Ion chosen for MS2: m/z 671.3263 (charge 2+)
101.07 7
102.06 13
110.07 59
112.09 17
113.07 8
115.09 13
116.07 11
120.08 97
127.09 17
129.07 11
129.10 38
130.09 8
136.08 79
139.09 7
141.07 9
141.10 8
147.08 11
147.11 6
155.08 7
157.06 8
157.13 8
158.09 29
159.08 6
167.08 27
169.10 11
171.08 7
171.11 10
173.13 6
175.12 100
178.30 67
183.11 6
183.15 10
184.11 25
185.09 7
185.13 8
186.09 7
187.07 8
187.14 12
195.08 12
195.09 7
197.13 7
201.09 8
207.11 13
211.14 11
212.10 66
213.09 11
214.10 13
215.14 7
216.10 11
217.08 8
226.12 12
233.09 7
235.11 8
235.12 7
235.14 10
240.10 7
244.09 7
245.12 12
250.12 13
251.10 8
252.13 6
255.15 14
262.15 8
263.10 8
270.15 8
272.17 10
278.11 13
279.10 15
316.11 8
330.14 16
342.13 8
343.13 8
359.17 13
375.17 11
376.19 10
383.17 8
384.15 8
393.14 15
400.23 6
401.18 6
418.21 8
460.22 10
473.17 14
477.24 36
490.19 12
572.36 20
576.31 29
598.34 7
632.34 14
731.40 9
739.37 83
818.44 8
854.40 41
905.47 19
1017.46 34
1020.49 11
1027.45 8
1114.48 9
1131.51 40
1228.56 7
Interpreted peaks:
175.12	y1 +R
262.15	y2 +S
376.19	y3 +N
477.24	y4 +T
576.31	y5 +V
739.37	y6 +Y
854.40	y7 +D
1017.46	y8 +Y
1131.51	y9 +N
1228.56	y10 +P
211.14	b2 +IP
158.09	y1-17
245.12	y2-17
359.17	y3-17
460.22	y4-17
1114.48	y9-17
183.15	a2
375.17	PNY internal
393.14	NYD internal
490.19	PNYD internal
112.09	Imm-R-17
136.08	Imm-Y
Possible identities: {"IPNYDYVTNSR": 0.99}
Modifications: none | Formula: C59H88N16O20 | Calculated mass: 1340.6361 Da | Precursor mass error: +1.5 ppm | Intensity explained: 37% | Source protein: uridine/cytidine kinase (O3P69_013380, A0AAW0U1C7) | Observed mass: 1340.638 Da | Order not fixed by the main ion series: none

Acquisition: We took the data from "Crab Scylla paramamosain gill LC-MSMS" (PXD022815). The sample analysed here came from Scylla paramamosain. The proteins underwent trypsin digestion. The mass spectrometer used was Orbitrap Fusion Lumos, with HCD as the fragmentation method.